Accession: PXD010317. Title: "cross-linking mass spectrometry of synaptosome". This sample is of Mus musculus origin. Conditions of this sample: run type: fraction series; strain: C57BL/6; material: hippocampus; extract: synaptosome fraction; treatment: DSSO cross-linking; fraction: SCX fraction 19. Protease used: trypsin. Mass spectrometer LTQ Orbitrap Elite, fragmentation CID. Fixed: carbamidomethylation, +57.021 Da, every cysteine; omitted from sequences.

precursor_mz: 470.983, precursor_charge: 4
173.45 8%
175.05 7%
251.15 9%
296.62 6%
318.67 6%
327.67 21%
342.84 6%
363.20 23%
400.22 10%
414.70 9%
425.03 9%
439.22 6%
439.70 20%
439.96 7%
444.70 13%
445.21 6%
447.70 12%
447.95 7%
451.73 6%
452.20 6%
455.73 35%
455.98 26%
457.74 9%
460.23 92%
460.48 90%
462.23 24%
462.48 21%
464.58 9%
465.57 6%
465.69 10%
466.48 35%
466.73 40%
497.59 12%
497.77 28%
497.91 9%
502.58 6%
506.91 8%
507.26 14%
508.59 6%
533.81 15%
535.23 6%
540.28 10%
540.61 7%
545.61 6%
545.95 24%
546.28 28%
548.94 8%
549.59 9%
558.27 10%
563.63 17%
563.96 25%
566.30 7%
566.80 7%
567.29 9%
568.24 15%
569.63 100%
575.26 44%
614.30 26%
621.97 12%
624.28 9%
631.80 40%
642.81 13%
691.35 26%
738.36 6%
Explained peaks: nothing assigned
Sequences that fit: no confident match
Neutral mass: 1879.903 Da